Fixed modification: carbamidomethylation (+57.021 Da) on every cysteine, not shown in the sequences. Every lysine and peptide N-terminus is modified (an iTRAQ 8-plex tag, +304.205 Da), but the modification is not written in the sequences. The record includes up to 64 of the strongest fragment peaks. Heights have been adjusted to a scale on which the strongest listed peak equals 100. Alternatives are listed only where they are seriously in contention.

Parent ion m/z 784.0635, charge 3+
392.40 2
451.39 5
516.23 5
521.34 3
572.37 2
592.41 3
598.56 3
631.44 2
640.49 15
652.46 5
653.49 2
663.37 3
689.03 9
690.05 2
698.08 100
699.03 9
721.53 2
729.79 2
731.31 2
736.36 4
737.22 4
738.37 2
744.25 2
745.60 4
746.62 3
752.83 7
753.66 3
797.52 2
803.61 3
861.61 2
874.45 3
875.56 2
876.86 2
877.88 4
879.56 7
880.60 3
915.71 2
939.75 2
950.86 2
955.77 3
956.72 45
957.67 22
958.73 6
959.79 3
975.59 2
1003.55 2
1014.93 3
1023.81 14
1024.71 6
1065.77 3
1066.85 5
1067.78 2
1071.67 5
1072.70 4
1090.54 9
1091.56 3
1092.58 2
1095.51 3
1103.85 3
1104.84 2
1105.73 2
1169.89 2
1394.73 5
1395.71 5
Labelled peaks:
b10²⁺: 698.08
y5: 956.72
y5 iso1: 957.67
b9²⁺: 640.49
b10-H2O²⁺: 689.03
b6: 879.56
b10: 1394.73
y1: 451.39
b10 iso1: 1395.71
y6: 1071.67
y6 iso1: 1072.70
y3: 745.60
b3: 592.41
y2: 598.56
b2: 521.34
b4: 663.37
b6 iso1: 880.60
b12²⁺: 803.61
y13²⁺: 915.71
Top hit: SEAATDREDDPNFFK
Probability: 0.99
PTMs: only the fixed ones
Precursor error: -0.5 ppm
Intensity explained: 62%
Bonds covered: 9 of 14
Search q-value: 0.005
Neutral mass: 2349.169 Da
Residues whose order the peaks leave open: S1-E2, T5-D6, R7-D9, P11-N12

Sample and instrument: The sample was obtained from Rattus rattus. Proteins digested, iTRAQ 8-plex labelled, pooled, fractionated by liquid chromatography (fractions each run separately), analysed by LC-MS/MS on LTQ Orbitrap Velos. Sample details: material: INS-1E insulinoma cells; strain: INS-1E. The enzyme used for digestion was trypsin. Mass spectrometer LTQ Orbitrap Velos, fragmentation CID. MS2 resolution: low (0.5 m/z tolerance).